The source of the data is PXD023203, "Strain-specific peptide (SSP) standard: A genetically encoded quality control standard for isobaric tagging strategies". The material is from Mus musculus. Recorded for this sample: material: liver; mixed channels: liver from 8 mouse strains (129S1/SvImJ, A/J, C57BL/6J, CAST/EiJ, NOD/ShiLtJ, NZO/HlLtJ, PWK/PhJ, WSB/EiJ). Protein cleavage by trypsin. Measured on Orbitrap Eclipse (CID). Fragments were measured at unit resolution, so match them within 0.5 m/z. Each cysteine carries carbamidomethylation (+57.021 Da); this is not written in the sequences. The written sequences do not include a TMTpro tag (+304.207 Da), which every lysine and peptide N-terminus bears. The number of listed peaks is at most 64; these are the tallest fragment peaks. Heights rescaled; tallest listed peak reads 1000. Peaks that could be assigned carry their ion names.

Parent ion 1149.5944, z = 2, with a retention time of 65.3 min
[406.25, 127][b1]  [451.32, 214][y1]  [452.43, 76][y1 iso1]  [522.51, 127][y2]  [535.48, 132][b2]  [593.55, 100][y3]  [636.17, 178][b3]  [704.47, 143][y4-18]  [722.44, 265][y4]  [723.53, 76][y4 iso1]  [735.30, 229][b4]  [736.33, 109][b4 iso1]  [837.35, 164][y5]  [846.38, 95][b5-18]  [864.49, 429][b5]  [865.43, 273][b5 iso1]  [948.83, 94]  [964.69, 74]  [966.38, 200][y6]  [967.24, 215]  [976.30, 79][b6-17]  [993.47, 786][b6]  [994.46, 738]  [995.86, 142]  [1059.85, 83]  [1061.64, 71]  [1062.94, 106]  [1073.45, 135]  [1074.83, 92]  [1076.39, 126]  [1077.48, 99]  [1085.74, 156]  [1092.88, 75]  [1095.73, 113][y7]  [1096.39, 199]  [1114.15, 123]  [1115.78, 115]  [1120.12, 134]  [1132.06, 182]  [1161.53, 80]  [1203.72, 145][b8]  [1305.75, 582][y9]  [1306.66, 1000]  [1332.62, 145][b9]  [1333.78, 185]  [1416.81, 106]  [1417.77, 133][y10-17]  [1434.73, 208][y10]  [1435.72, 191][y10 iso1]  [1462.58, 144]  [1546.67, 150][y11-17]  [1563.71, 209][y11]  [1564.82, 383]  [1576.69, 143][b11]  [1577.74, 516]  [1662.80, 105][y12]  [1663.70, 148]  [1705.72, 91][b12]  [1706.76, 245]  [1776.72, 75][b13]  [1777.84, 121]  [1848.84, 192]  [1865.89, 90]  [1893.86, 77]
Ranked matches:
- TETVEEPLEEDEAAK | 99%
Modified residues: only the fixed ones; Calculated mass: 2297.1771 Da; Precursor error: -1.3 ppm; Cleavages seen: 13 of 14; Precursor neutral mass: 2297.174 Da